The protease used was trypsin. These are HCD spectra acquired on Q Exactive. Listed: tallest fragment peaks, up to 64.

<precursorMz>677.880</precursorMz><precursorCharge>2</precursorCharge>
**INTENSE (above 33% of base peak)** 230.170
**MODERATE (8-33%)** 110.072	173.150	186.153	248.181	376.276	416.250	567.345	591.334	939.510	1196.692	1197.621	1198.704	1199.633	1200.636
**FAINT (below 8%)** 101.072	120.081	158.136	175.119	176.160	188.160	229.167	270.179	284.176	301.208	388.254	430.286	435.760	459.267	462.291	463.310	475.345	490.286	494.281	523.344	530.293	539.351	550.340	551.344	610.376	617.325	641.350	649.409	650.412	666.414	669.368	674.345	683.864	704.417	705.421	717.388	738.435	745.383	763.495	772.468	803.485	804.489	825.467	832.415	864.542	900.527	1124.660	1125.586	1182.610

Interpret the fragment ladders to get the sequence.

From precursor m/z 677.880 and charge 2+, the neutral mass comes to 1353.745 Da.

y ions read from the C-terminal end; the starting point is water plus a proton (19.018):
y1 376.276: +357.258 = K(+229.16)
y2 523.344: +147.068 = F
y3 610.376: +87.032 = S
y(n) 738.435: +128.059 = possibly Q, or A + G
y(n) 825.467: +87.032 = S
y(n) 939.510: +114.043 = N
How far from the last y ion to MH+? 415.24 = W with the terminal +229.16

Beginning at a proton (1.007), read the b ions from the N-terminus:
b1 416.250: +415.243 = W with the terminal +229.16
b2 530.293: +114.043 = N
b3 617.325: +87.032 = S
b4 674.345: +57.020 = G
b5 745.383: +71.038 = A
b6 832.415: +87.032 = S
Gap between the last b ion and the whole peptide (MH+, less water): 504.33 = possibly F + K(+229.16)

The peptide [TMT6plex]-WNSGASFK[TMT6plex] is the match, with a theoretical mass of 1353.745 Da.

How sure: high
Annotation: 120.081 [immonium F]; 230.170 [tag ion]; 376.276 [y1+]; 388.254 [a1+]; 416.250 [b1+]; 523.344 [y2+]; 530.293 [b2+]; 610.376 [y3+]; 617.325 [b3+]; 669.368 [prec-NH3++]; 674.345 [b4+]; 717.388 [a5+]; 738.435 [y5+]; 745.383 [b5+]; 825.467 [y6+]; 832.415 [b6+]; 939.510 [y7+]